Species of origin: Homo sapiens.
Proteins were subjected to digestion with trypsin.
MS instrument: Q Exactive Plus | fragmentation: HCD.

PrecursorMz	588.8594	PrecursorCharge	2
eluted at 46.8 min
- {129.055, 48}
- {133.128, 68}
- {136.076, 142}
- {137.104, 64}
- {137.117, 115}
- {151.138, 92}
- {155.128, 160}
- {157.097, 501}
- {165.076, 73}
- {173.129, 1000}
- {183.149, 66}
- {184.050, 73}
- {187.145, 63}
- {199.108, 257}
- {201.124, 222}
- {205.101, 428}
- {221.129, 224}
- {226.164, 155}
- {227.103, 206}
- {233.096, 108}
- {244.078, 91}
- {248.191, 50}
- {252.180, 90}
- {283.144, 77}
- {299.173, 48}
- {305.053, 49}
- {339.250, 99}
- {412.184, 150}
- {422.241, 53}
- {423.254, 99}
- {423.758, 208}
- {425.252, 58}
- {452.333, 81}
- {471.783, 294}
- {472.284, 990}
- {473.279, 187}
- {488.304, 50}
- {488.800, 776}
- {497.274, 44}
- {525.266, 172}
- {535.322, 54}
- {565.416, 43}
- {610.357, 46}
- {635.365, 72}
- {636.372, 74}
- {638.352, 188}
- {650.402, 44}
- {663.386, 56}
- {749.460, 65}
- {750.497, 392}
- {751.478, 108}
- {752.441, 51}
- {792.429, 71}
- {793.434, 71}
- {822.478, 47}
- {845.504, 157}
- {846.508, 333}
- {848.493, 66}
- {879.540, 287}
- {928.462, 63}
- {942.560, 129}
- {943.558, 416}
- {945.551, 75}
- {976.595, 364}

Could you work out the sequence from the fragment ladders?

The neutral mass calculated from the precursor m/z 588.8594 and charge 2+ is 1175.704 Da.

y series, read from the C-terminus, starting from water plus a proton (19.018):
y1 155.128: +136.110 = K(+8.01)
y2 226.164: +71.036 = A
y3 339.250: +113.086 = L/I
y4 452.333: +113.083 = L/I
y5 565.416: +113.083 = L/I
y7 750.497: +185.081 = a gap, perhaps A + N, or G + Q
y8 879.540: +129.043 = E
y9 976.595: +97.055 = P
Last y ion to whole peptide (MH+): 200.12 = a gap, perhaps L/I + S, or T + V

Partial sequence: [200.12 Da]PE[185.081 Da]LLLAK(+8). I and L are not distinguished.

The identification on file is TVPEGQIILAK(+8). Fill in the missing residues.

Gap 200.12 -> TV (200.116)
Gap 185.081 -> GQ (185.080)
Total: 1175.701 Da calculated, 1175.704 Da from the precursor.

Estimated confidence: 0.99
Annotated peaks:
- 137.117: y1-H2O
- 155.128: y1
- 173.129: a2
- 201.124: b2
- 226.164: y2
- 299.173: GQI internal
- 339.250: y3
- 412.184: PEGQ internal
- 452.333: y4
- 488.800: y9 2+
- 525.266: PEGQI internal
- 565.416: y5
- 638.352: PEGQII internal
- 750.497: y7
- 879.540: y8
- 976.595: y9